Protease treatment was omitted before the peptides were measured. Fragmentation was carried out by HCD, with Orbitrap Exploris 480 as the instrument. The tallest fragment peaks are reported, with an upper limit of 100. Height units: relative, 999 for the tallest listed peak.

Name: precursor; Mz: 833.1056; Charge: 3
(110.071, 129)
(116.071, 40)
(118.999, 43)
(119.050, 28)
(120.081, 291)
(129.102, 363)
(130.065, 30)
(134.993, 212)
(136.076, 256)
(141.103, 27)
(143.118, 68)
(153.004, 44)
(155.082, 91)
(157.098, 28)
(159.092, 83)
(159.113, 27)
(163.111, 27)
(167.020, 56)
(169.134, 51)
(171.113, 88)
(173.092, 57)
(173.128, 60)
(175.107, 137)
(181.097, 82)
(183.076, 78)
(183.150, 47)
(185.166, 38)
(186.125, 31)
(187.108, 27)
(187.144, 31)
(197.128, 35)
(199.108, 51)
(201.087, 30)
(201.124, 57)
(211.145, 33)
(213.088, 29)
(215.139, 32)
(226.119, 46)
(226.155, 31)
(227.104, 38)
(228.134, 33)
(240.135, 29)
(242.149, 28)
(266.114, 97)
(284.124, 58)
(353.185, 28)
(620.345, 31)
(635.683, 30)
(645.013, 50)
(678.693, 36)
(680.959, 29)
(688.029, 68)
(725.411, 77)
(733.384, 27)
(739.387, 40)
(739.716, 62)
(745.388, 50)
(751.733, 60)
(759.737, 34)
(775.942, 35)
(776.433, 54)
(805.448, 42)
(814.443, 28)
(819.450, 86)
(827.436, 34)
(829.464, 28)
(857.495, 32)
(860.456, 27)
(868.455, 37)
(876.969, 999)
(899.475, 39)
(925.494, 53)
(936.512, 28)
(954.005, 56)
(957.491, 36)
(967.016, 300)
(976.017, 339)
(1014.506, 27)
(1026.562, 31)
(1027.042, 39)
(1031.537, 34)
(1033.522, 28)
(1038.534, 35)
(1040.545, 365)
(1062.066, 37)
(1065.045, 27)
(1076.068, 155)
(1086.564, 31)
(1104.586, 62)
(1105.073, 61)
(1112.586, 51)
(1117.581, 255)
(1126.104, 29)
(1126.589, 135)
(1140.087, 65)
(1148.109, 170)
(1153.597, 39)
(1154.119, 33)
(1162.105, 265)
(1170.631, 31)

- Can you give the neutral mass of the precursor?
  Neutral mass = 3 × (m/z − 1.00728) = 2496.295 Da.

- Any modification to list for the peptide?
  Yes: cyclisation to pyroglutamate on the N-terminus.

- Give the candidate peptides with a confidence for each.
  * [Gln->pyro-Glu]-QLFEELRRLAPITSDPTEATAVG - 99%

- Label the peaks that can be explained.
  120.08: imm. F, 143.12: int(AV-CO), 155.08: int(AT-H2O), 157.10: y2-H2O, 171.11: int(AV), 173.09: int(AT), 175.11: y2, 181.10: int(PT-H2O), 183.08: int(EA-H2O), 183.15: int(PI-CO), 187.14: int(IT-CO), 197.13: a2, 199.11: int(PT), 201.09: int(EA), 211.15: int(PI), 213.09: int(DP), 215.14: int(IT), 228.13: y3-H2O, 620.35: b10(2+), 725.41: b12(2+), 775.94: b13(2+), 819.45: b14(2+), 827.44: precursor-NH3(3+), 868.46: b15-NH3(2+), 876.97: b15(2+), 899.48: b7, 925.49: b16(2+), 967.02: b17-H2O(2+), 976.02: b17(2+), 1031.54: b18-H2O(2+), 1038.53: b8-NH3, 1040.55: b18(2+), 1076.07: b19(2+), 1117.58: b20-H2O(2+), 1126.59: b20(2+), 1153.60: b21-NH3(2+), 1162.11: b21(2+)

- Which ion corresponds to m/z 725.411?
  m/z 725.411 is assigned as b12(2+), that is, the first 12 residues (QLFEELRRLAPI), charge 2+.

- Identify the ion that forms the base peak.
  The peak at m/z 876.969 is assigned to b15(2+), which represents the first 15 residues (QLFEELRRLAPITSD), charge 2+.

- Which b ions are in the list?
  b7, b10, b12, b13, b14, b15, b16, b17, b18, b19, b20 and b21.